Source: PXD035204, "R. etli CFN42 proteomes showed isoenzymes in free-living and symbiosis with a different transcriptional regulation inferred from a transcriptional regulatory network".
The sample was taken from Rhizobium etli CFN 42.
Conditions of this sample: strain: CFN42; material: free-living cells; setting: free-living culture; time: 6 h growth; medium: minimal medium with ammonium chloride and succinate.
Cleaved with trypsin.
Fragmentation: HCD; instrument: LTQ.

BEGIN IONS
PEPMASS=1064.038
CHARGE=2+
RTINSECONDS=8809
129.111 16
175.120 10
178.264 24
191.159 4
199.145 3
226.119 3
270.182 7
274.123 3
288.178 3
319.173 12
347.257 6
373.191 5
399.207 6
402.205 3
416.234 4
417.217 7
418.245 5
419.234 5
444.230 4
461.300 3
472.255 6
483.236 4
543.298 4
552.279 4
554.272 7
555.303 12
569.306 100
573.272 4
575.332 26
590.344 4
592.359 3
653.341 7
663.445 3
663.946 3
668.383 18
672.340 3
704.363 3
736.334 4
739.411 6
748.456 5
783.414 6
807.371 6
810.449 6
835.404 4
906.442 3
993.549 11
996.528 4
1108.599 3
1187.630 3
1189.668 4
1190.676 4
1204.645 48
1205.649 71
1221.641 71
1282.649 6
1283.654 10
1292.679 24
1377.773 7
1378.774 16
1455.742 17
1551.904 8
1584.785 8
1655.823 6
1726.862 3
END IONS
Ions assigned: 175.120 = y1, 569.306 = y5, 739.411 = y7, 810.449 = y8, 996.528 = y9, 1221.641 = y11, 1292.679 = y12, 1455.742 = y13, 1584.785 = y14, 1726.862 = y16, 199.145 = b2, 270.182 = b3, 472.255 = b5, 543.298 = b6, 672.340 = b7, 835.404 = b8, 906.442 = b9, 1655.823 = b16, 552.279 = y5-NH3, 226.119 = internal PQ, 274.123 = internal AMA, 373.191 = internal VAMA, 483.236 = internal APQW, 554.272 = internal PQWAA, 653.341 = internal PQWAAV
Putative peptide: VVAMAAEYAPQWAAVPPAER [99%]
Molecular formula: C97H147N25O27S
Calculated mass: 2126.0619 Da
Share of listed intensity explained: 45%
Backbone bonds with an ion: 14 of 19
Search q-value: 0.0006
Protein match: Bifunctional protein PutA (putA, Q2JYR2)
Taxon: Rhizobium etli
Neutral mass: 2126.061 Da
Order not fixed by the main ion series: P10-Q11, A14-V15, P17-E19